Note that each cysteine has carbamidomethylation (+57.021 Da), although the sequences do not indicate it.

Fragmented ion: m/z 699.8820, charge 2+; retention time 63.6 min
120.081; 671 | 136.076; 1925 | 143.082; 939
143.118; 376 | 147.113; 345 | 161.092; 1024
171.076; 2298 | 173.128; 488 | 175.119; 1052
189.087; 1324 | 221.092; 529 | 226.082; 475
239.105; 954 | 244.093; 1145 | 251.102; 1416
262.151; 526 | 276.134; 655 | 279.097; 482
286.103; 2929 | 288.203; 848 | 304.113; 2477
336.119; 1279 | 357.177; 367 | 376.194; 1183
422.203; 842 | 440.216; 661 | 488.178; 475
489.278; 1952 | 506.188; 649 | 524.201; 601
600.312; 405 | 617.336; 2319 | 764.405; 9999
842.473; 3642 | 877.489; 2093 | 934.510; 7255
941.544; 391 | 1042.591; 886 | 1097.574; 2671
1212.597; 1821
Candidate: ENITVPLQTDLR
Confidence: 0.99
Mods: none
Molecular formula: C60H103N17O21
Theoretical neutral mass: 1397.7514 Da
Precursor error: -1.4 ppm
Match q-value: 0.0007
From protein: Serine/threonine-protein kinase/endoribonuclease IRE1 (ERN1, O75460)
Residues: 876-887
Observed mass: 1397.749 Da
Order taken from the database: E1-N2, P6-D10
Ion assignments:
y1+: 175.12
y2+: 288.20
y7+: 842.47
y8+: 941.54
y9+: 1042.59
b2+: 244.09
b3+: 357.18
b2-H2O+: 226.08
b4-H2O+: 440.22
Probably mixed in: STDYGIFQINSR, charge 2, m/z 700.84; its peaks: b2+ 189.09, y2+ 262.15, b3+ 304.11, y3+ 376.19, y4+ 489.28, b5+ 524.20, y5+ 617.34, y6+ 764.41, y7+ 877.49, y8+ 934.51, y9+ 1097.57, y10+ 1212.60

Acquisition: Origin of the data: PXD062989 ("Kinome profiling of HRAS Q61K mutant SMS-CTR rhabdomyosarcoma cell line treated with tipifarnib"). Species of origin: Homo sapiens. Sample conditions: strain: SMS-CTR; material: rhabdomyosarcoma cell line; genotype: HRAS Q61K mutant; extract: multiplexed kinase inhibitor bead enrichment. Digestion was done with trypsin. Mass spectrometer Q Exactive HF, fragmentation HCD.